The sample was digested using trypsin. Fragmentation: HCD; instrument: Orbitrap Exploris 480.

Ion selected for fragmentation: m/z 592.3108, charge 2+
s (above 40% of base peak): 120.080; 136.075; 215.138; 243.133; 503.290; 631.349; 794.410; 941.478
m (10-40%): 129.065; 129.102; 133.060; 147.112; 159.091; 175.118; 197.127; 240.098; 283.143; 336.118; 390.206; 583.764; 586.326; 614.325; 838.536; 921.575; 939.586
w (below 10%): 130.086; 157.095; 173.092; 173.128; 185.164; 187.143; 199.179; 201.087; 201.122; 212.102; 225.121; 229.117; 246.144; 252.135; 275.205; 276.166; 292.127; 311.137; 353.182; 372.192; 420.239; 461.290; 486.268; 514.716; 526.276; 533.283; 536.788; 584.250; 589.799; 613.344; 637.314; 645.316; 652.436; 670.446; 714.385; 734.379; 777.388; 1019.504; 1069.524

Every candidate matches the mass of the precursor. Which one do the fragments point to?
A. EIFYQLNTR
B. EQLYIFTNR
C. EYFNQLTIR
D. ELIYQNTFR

A, which is EIFYQLNTR. The b and y ions that match come to 8 for A, 3 for B, 1 for C and 3 for D.

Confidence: 99%
Interpreted peaks:
| m/z | ion |
|---|---|
| 175.118 | y1 |
| 276.166 | y2 |
| 503.290 | y4 |
| 631.349 | y5 |
| 941.478 | y7 |
| 243.133 | b2 |
| 390.206 | b3 |
| 794.410 | b6 |
| 486.268 | y4-NH3 |
| 613.344 | y5-H2O |
| 614.325 | y5-NH3 |
| 225.121 | b2-H2O |
| 372.192 | b3-H2O |
| 777.388 | b6-NH3 |
| 215.138 | a2 |
| 283.143 | FY-CO internal |
| 292.127 | YQ internal |
| 311.137 | FY internal |
| 120.080 | immonium F |
| 136.075 | immonium Y |